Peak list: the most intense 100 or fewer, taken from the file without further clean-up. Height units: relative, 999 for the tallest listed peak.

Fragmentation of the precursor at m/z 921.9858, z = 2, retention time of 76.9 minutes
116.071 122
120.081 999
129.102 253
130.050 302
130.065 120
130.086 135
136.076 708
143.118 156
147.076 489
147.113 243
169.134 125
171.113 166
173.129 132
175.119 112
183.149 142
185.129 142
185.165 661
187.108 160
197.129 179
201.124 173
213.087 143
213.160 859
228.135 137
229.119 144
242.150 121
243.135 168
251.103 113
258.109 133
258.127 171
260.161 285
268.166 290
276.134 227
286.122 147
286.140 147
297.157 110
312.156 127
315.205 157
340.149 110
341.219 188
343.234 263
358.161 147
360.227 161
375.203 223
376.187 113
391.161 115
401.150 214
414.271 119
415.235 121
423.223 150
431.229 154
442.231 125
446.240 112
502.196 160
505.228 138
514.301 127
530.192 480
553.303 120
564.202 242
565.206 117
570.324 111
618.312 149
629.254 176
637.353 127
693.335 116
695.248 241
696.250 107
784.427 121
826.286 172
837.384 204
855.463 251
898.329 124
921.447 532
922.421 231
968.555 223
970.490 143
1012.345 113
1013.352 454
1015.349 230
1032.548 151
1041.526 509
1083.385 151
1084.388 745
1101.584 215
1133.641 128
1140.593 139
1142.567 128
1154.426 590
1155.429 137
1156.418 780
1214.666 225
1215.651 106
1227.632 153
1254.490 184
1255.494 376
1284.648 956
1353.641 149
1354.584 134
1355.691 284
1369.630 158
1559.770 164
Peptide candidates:
1. VLAGFAGSVADAFTLFEK, 0.99
Modified residues: none
Formula: C87H131N19O25
Backbone bonds with an ion: 14 of 17
Measured neutral mass: 1841.957 Da
What each peak is: Imm-F 120.081, y1-H2O 129.102, y1-NH3 130.086, y1 147.113, a2 185.165, b2 213.160, int LAG 242.150, int ADA 258.109, int AGF 276.134, int VAD 286.140, b4 341.219, y3 423.223, y5 637.353, y6 784.427, y7 855.463, y8 970.490, y9 1041.526, y10 1140.593, y11 1227.632, y12 1284.648, y13 1355.691, y15 1559.770

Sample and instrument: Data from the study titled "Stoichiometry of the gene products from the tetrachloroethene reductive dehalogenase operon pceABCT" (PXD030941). The proteins underwent trypsin digestion. Instrument: Orbitrap Exploris 480.